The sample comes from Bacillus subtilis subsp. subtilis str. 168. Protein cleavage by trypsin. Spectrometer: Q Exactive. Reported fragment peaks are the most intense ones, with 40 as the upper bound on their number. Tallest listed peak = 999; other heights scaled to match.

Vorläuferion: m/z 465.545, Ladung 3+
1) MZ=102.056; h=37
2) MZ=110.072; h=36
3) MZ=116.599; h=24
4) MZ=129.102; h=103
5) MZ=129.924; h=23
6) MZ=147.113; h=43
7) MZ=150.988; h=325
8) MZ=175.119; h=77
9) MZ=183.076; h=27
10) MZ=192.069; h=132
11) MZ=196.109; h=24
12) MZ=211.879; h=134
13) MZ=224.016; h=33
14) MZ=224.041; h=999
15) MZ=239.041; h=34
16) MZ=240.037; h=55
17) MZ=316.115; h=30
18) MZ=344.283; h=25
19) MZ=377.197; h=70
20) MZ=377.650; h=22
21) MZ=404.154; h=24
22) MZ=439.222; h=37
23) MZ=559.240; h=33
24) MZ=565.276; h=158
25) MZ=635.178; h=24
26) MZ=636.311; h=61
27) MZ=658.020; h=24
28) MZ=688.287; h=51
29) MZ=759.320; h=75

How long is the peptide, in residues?
A total of 13 residues.

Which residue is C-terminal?
The residue is arginine (R).

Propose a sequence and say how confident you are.
  KDEADEAATSAMR (prob. 99%)

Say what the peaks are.
y1 = 175.119, y3 = 377.197, y5 = 565.276, y6 = 636.311, b5 = 559.240, b6 = 688.287, b7 = 759.320, E immonium = 102.056

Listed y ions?
y1, y3, y5 and y6.

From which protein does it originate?
Fructose-1,6-bisphosphatase class 2 (glpX, Q03224), residues 29 to 41.